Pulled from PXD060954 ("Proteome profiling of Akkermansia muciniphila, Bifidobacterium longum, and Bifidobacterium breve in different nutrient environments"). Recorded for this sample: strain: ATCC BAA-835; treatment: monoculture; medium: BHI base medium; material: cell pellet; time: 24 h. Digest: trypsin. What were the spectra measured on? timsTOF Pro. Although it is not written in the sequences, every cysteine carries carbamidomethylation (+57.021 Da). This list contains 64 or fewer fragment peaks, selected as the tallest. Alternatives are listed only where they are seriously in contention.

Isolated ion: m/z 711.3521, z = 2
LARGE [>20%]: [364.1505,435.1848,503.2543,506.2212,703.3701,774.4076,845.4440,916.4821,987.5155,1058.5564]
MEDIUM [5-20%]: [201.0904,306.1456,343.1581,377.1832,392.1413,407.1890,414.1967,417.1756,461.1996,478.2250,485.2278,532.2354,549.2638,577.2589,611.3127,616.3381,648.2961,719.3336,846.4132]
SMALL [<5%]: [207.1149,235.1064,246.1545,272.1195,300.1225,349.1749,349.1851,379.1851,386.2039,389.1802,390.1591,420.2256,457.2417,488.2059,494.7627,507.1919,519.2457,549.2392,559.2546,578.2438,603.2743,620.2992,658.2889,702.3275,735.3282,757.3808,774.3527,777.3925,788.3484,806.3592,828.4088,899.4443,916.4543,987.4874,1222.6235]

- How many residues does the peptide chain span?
  Number of residues: 14.

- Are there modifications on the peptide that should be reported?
  No.

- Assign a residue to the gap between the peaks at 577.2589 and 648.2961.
  The two peaks differ by 71.0372; this matches alanine (A), residue mass 71.0371.

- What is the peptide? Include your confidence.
  AEYAAAAASLEQAR (prob. 0.99)

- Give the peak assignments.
  235.1064 -> internal YA, 246.1545 -> y2, 306.1456 -> internal YAA, 364.1505 -> b3, 377.1832 -> internal YAAA, 407.1890 -> a4, 417.1756 -> b4-H2O, 435.1848 -> b4, 478.2250 -> a5, 503.2543 -> y4, 506.2212 -> b5, 549.2638 -> a6, 559.2546 -> b6-H2O, 577.2589 -> b6, 611.3127 -> y12++, 616.3381 -> y5, 620.2992 -> a7, 648.2961 -> b7, 703.3701 -> y6, 719.3336 -> b8, 757.3808 -> y7-NH3, 774.4076 -> y7, 788.3484 -> b9-H2O, 806.3592 -> b9, 828.4088 -> y8-NH3, 845.4440 -> y8, 916.4821 -> y9, 987.5155 -> y10, 1058.5564 -> y11

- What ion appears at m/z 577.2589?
  Ion: b6. m/z: 577.2589. Corresponds to the first 6 residues (AEYAAA), charge 1+.

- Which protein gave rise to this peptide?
  Efflux transporter, RND family, MFP subunit (Amuc_0889, B2UQI7), residues 153 to 166.